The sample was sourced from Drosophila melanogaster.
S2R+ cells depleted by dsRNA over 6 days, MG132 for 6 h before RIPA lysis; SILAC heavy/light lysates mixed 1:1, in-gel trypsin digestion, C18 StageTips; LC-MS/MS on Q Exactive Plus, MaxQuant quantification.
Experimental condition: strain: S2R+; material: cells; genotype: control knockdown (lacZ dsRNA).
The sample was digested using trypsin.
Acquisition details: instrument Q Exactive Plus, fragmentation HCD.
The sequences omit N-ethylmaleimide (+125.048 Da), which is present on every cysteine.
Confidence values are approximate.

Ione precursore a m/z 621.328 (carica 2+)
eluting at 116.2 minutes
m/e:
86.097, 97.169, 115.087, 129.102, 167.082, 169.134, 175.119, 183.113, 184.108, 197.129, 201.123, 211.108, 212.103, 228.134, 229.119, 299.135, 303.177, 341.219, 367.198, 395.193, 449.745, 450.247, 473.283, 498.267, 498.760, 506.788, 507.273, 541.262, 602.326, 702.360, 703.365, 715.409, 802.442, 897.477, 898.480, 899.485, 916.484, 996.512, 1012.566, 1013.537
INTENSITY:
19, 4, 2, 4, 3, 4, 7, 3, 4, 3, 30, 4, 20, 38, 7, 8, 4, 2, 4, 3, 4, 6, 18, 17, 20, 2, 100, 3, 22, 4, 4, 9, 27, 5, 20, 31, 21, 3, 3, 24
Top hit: DLPNSLEGIQR, probability 99%
Formula: C52H88N16O19
Monoisotopic mass: 1240.6412 Da
Intensity explained: 75%
Bond coverage: 8 of 10
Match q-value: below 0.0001
From protein: Karst, isoform E (kst, A8JNJ6)
Location: 354-364
Organism: Drosophila melanogaster
Precursor neutral mass: 1240.641 Da
Ion assignments:
  507.273 y9++
  201.123 a2+
  802.442 y7+
  1013.537 y9+
  602.326 y5+
  916.484 y8+
  898.480 y8-H2O+
  212.103 int(PN)
  498.760 y9-NH3++
  86.097 imm L/I
  473.283 y4+
  498.267 y9-H2O++
  715.409 y6+
  299.135 int(PNS)
  175.119 y1+
  229.119 b2+
  303.177 y2+
  449.745 y8-H2O++
  211.108 b2-H2O+
  184.108 int(PN-CO)
  996.512 y9-NH3+
  541.262 int(PNSLE)